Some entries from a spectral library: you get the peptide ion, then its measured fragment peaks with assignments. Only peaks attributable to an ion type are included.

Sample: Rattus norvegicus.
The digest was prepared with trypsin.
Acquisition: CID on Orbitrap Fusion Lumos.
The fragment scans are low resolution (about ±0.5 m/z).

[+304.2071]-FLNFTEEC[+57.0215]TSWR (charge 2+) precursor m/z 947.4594
[424.31,35%] a1
[452.30,84%] b1
[565.40,51%] b2
[679.42,54%] b3
[709.33,78%] y5
[798.46,24%] a4
[826.49,57%] b4
[838.37,61%] y6
[839.28,15%] y6+i
[927.56,34%] b5
[938.67,100%] precursor-H2O^2
[967.47,35%] y7
[1056.56,61%] b6
[1068.46,56%] y8
[1185.63,66%] b7
[1215.57,66%] y9
[1216.54,15%] y9+i
[1329.58,89%] y10
[1330.58,18%] y10+i
[1345.68,20%] b8
[1442.72,94%] y11
[1443.68,20%] y11+i
Match confidence: very high

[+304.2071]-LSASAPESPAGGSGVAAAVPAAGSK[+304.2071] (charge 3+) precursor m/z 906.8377
[417.77,6%] y6^2
[418.38,5%] b1
[451.34,6%] y1
[595.40,12%] y3
[596.36,4%] y3+i
[666.46,4%] y4
[734.45,38%] b5
[735.43,15%] b5+i
[787.21,10%] b15^2
[816.51,5%] y6-H2O
[822.69,10%] b16^2
[834.52,100%] y6
[835.50,47%] y6+i
[858.32,17%] b17^2
[893.80,31%] b18^2
[933.59,18%] y7
[934.60,13%] y7+i
[943.29,75%] b19^2
[960.53,7%] b7
[961.54,5%] b7+i
[1004.62,8%] y8
[1005.59,4%] y8+i
[1047.56,10%] b8
[1048.54,6%] b8+i
[1075.64,4%] y9
[1151.56,8%] y24^2
[1215.65,5%] b10
[1216.65,3%] b10+i
Match confidence: very high

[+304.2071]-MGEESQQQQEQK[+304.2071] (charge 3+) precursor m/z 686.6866
[418.83,7%] y4^2
[436.23,7%] b1
[451.30,68%] y1
[452.28,8%] y1+i
[482.92,12%] y5^2
[546.89,13%] y6^2
[547.75,17%] b7^2
[561.44,3%] y2-H2O
[562.31,9%] y2-NH3
[579.40,62%] y2
[580.38,11%] y2+i
[611.89,28%] b8^2
[622.33,7%] b3
[654.62,16%] y8^2
[675.88,38%] b9^2
[708.41,44%] y3
[709.37,8%] y3+i
[731.57,10%] b10-H2O^2
[740.50,100%] b10^2
[751.34,20%] b4
[752.32,5%] b4+i
[804.49,18%] b11^2
[819.43,5%] y4-NH3
[836.48,17%] y4
[837.49,4%] y4+i
[838.41,12%] b5
[964.52,6%] y5
[966.45,31%] b6
[967.41,9%] b6+i
[1094.52,28%] b7
[1095.52,11%] b7+i
[1222.55,16%] b8
[1223.58,8%] b8+i
[1350.57,4%] b9
Match confidence: very high

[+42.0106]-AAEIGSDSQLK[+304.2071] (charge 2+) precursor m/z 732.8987
[314.17,12%] b3
[427.20,18%] b4
[451.34,100%] y1
[452.35,10%] y1+i
[484.21,13%] b5
[564.40,60%] y2
[565.42,7%] y2+i
[571.24,8%] b6
[576.42,20%] y8^2
[640.87,6%] y9^2
[668.21,7%] b7-H2O
[676.51,14%] y10^2
[686.31,9%] b7
[692.51,14%] y3
[723.98,41%] precursor-H2O^2
[773.30,23%] b8
[774.36,6%] b8+i
[779.48,21%] y4
[883.35,5%] b9-H2O
[894.48,9%] y5
[901.39,15%] b9
[981.54,12%] y6
[996.49,5%] b10-H2O
[1014.45,92%] b10
[1015.44,22%] b10+i
[1020.46,7%] y7-H2O
[1038.54,34%] y7
[1039.59,7%] y7+i
Match confidence: very high